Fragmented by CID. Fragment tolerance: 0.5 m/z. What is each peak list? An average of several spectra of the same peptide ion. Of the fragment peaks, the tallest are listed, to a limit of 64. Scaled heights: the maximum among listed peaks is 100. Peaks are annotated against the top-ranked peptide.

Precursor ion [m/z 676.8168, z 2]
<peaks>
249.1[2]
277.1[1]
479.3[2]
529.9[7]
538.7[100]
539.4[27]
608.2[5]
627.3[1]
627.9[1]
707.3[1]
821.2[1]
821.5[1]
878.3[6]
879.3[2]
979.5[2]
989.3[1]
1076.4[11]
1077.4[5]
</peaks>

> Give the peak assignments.
479.3 is y4 | 608.2 is y5 +E | 707.3 is y6 +V | 878.3 is y8 +GN | 979.5 is y9 +T | 1076.4 is y10 +P | 538.7 is y10(2+) | 277.1 is b2 +YL | 529.9 is y10-H2O(2+) | 249.1 is a2 | 879.3 is y8+i | 1077.4 is y10+i

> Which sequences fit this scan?
YLPTGNVEC(+57.02)SGR
Assignment confidence: secure

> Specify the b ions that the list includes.
b2.

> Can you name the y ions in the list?
y4, y5, y6, y8, y9 and y10.

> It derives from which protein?
L-2-aminoadipate reductase (lys1, P40976), residues 729 to 740.

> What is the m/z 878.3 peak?
The ion at m/z 878.3 is y8, corresponding to the last 8 residues (GNVECSGR), charge 1+.